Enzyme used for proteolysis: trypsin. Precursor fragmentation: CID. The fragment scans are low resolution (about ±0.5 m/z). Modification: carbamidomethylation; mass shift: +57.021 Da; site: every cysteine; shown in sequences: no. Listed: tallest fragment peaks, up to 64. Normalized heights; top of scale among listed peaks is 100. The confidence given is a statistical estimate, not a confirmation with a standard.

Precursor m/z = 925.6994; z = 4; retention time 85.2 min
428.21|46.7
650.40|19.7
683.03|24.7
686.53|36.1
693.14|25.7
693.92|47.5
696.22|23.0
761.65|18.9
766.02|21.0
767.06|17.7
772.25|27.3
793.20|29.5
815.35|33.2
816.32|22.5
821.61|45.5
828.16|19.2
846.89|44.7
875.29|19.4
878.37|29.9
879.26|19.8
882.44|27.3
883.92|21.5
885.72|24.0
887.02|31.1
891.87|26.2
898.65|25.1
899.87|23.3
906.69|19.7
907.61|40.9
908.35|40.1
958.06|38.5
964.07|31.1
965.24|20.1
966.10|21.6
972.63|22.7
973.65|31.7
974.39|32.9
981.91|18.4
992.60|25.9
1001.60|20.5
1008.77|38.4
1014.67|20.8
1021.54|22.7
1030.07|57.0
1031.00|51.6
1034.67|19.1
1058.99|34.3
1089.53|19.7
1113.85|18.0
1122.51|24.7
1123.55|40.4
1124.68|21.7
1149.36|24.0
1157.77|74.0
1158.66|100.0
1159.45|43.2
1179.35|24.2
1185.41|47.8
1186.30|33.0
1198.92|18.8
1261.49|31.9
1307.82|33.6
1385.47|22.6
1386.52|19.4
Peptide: VMTILDVLSNHSVDEEYLGQAPEASWEEEPAIK (0.99)
Modifications: none
Formula: C163H251N39O57S
Theoretical neutral mass: 3698.7662 Da
Mass error: +0.6 ppm
Explained intensity: 29%
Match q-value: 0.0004
Order not shown by the fragments: V1-T3, I4-V7, L8-S9, H11-E16, P22-S25, P30-K33
Peak identities: 428.21 [y4]; 686.53 [y6]; 815.35 [y7]; 1001.60 [y8]; 1385.47 [y12]; 821.61 [y15^2]; 878.37 [y16^2]; 1307.82 [y23^2]; 1123.55 [y30^3]; 772.25 [b7]; 972.63 [b9]; 891.87 [b16^2]; 973.65 [b17^2]; 1030.07 [b18^2]; 1058.99 [b19^2]; 1122.51 [b20^2]; 816.32 [y7 M+1]; 1386.52 [y12 M+1]